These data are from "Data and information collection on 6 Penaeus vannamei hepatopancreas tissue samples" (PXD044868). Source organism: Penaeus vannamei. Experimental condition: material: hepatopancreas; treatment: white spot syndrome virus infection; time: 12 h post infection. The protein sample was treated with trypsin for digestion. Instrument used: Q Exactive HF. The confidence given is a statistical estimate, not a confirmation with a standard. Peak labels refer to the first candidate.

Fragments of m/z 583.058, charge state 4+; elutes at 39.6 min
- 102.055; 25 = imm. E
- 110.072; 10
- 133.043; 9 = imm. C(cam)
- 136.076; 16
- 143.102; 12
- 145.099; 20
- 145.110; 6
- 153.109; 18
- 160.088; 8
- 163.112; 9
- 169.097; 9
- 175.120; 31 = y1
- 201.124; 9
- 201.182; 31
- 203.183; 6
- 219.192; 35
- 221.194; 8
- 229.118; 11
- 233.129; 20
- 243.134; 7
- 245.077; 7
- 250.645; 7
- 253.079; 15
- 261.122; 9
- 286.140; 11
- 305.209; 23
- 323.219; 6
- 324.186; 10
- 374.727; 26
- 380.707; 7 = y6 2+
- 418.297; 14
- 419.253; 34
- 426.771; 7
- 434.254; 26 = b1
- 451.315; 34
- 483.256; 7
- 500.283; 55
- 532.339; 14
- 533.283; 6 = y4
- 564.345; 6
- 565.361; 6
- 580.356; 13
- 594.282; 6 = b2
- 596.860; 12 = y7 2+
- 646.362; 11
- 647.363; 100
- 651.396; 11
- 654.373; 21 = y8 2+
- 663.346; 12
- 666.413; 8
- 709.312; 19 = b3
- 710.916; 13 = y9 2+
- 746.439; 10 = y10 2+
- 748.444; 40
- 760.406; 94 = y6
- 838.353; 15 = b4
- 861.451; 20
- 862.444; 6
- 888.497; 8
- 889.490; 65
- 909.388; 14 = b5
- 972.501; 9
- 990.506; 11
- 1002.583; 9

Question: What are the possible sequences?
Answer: (+304.21)-EC(+57.02)DEAIDK(+304.21)LNMNIR (confidence 99%)
Likely co-fragmented peptide: (+304.21)-NIDLETPYPVER, charge 3, m/z 583.98; its peaks: y4 500.283, b2 532.339, b3 647.363, y5 663.346, b5 889.490